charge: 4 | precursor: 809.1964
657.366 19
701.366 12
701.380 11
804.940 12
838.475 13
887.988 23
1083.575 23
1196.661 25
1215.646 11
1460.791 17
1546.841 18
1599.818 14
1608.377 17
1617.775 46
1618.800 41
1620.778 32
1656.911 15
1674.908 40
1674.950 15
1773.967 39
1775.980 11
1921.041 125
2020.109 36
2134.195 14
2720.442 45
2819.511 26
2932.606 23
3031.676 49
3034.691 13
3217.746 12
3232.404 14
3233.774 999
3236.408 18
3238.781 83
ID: TTVLVKNEESLVFVQTDKPIYKPEQTVK
Posterior probability: 90%
Modifications: none
Calculated mass: 3232.7595 Da
Bond coverage: 10 of 27
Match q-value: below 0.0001
Precursor neutral mass: 3232.756 Da
Peak labels:
y6 701.380
y13 1546.841
y14 1674.908
y15 1773.967
y16 1921.041
y17 2020.109
y23 2720.442
y24 2819.511
y25 2932.606
y26 3031.676
b12(2+) 657.366
b13 1460.791
b10-18 1083.575
b11-18 1196.661
precursor-17(4+) 804.940
precursor 3233.774

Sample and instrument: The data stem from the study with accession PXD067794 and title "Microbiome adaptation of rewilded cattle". The specimen is from Bos taurus. The sample: material: feces; setting: rewilded free-ranging herd, forest and coastal foraging; extract: microbial cell protein, in-gel tryptic digest. Proteolysis was carried out with trypsin. Mass spectrometer: timsTOF Pro.